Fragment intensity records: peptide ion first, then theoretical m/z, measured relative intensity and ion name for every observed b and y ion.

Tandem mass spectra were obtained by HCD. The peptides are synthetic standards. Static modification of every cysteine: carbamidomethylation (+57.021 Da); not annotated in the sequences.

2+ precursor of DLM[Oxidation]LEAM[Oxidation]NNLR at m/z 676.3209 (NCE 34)
175.1190	27	y1
229.1183	37	b2
288.2030	11	y2
367.6843	1	y6²⁺
376.1537	100	b3
488.7477	3	y8²⁺
489.2378	10	b4
516.2889	20	y4
562.2654	7	y9²⁺
618.2803	4	b5
618.8074	1	y10²⁺
663.3243	20	y5
689.3174	2	b6
734.3614	57	y6
863.4040	55	y7
976.4880	37	y8
1123.5234	4	y9

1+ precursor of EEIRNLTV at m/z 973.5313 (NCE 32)
219.1339	2	y2
259.0925	12	b2
372.1765	2	b3
528.2776	18	b4
602.3621	6	y5
642.3206	9	b5
715.4461	100	y6
755.4046	6	b6
844.4887	15	y7
856.4523	15	b7

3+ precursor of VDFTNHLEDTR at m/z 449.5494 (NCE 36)
175.1190	9	y1
215.1026	6	b2
276.1666	100	y2
385.6932	8	y6²⁺
391.1936	5	y3
442.7147	2	y7²⁺
493.2385	2	y8²⁺
520.2361	12	y4
566.7727	1	y9²⁺
633.3203	20	y5
770.3792	11	y6
884.4221	6	y7
985.4697	3	y8

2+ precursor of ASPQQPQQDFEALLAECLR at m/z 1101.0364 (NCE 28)
175.1190	2	y1
288.2030	1	y2
384.1878	4	b4
448.2337	6	y3
512.2463	21	b5
577.2762	7	y4
648.3134	15	y5
737.3577	2	b7
761.3975	11	y6
845.4169	15	y14²⁺
865.4163	2	b8
874.4815	6	y7
909.4462	8	y15²⁺
945.5186	7	y8
980.4432	2	b9
1022.0018	100	y17²⁺
1065.5178	3	y18²⁺
1074.5612	4	y9
1221.6296	5	y10
1256.5542	1	b11
1327.5913	1	b12
1336.6566	6	y11
1440.6754	1	b13
1464.7151	4	y12
1592.7737	1	y13
1689.8265	27	y14

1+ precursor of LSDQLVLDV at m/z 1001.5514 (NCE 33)
201.1234	20	b2
233.1132	3	y2
316.1503	14	b3
444.2089	100	b4
557.2930	46	b5
656.3614	19	b6

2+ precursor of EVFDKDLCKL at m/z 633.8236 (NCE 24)
132.1019	4	y1
229.1183	47	b2
260.1969	29	y2
376.1867	5	b3
388.7204	3	y6²⁺
420.2275	20	y3
446.2339	3	y7²⁺
491.2137	9	b4
519.7681	100	y8²⁺
533.3116	20	y4
568.2762	37	b9²⁺
569.3022	30	y9²⁺
619.3086	8	b5
648.3385	17	y5
734.3356	20	b6
776.4335	28	y6
847.4196	14	b7
891.4604	29	y7
1007.4503	36	b8
1038.5288	73	y8
1135.5452	3	b9

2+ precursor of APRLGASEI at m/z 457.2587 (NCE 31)
132.1019	59	y1
169.0972	2	b2
248.1555	2	b5²⁺
261.1445	2	y2
283.6741	2	b6²⁺
325.1983	9	b3
327.1901	3	b7²⁺
391.7114	5	b8²⁺
421.7402	2	y8²⁺
438.2823	2	b4
495.3038	14	b5
566.3409	40	b6
653.3729	55	b7
745.4203	5	y7
782.4155	100	b8
842.4730	7	y8

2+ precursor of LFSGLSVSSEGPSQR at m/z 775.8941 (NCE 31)
175.1190	7	y1
261.1598	22	b2
303.1775	3	y2
348.1918	6	b3
390.2096	2	y3
405.2133	11	b4
487.2623	12	y4
518.2973	5	b5
544.2838	39	y5
605.3293	2	b6
673.3264	12	y6
704.3978	1	b7
760.3584	29	y7
847.3904	100	y8
946.4589	37	y9
1033.4908	87	y10
1146.5750	11	y11
1203.5964	19	y12
1290.6284	41	y13
1437.6969	2	y14

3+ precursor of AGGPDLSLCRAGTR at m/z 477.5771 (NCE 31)
129.0659	14	b2
175.1190	4	y1
186.0873	7	b3
280.6668	1	y5²⁺
333.1881	1	y3
360.6821	6	y6²⁺
398.1670	1	b5
404.2252	4	y4
417.2242	15	y7²⁺
460.7402	92	y8²⁺
517.2822	83	y9²⁺
574.7957	100	y10²⁺
623.3221	43	y11²⁺
651.8328	44	y12²⁺
680.3435	74	y13²⁺

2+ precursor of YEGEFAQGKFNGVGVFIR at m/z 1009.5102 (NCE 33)
175.1190	56	y1
288.2030	18	y2
293.1132	61	b2
350.1347	40	b3
435.2714	30	y3
479.1772	23	b4
591.3613	55	y5
626.2457	9	b5
690.4297	13	y6
747.4512	38	y7
770.4252	11	y14²⁺
825.3414	8	b7
861.4941	54	y8
863.4572	17	y16²⁺
1008.5625	83	y9
1136.6575	23	y10
1193.6790	100	y11
1321.7375	43	y12
1392.7747	38	y13
1539.8430	12	y14

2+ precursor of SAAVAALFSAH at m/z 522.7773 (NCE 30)
156.0768	29	y1
159.0764	48	b2
227.1139	16	y2
230.1135	100	b3
314.1459	24	y3
329.1819	22	b4
400.2191	8	b5
461.2143	26	y4
471.2562	5	b6
574.2984	28	y5
645.3355	40	y6
716.3726	82	y7
815.4410	22	y8
886.4781	19	y9

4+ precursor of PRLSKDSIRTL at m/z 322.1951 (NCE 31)
127.5842	5	b2²⁺
132.1019	11	y1
184.1263	3	b3²⁺
227.6423	3	b4²⁺
233.1379	6	b6³⁺
254.1611	51	b2
278.1678	3	y7³⁺
291.6897	10	b5²⁺
349.2032	23	b6²⁺
351.8770	14	b9³⁺
367.2452	6	b3
389.2507	100	y3
392.7192	9	b7²⁺
454.2773	29	b4
502.3347	17	y4
582.3722	12	b5
589.3668	22	y5
697.3992	5	b6
704.3937	17	y6

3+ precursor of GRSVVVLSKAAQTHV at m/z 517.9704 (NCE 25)
499.2987	100	b5
555.2885	50	y5
598.3671	100	b6
626.3256	100	y6
711.4512	50	b7
798.4832	50	b8

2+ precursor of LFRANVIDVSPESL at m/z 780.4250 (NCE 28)
132.1019	4	y1
219.1339	19	y2
261.1598	2	b2
348.1765	3	y3
417.2609	2	b3
445.2293	100	y4
465.2638	7	b8²⁺
514.7980	3	b9²⁺
532.2613	40	y5
558.3140	6	b10²⁺
602.3409	3	b5
606.8404	3	b11²⁺
671.3617	2	b12²⁺
701.4093	10	b6
714.8777	2	b13²⁺
746.3567	2	y7
814.4934	22	b7
859.4407	2	y8
929.5203	35	b8
1028.5887	46	b9
1115.6207	87	b10
1341.7162	11	b12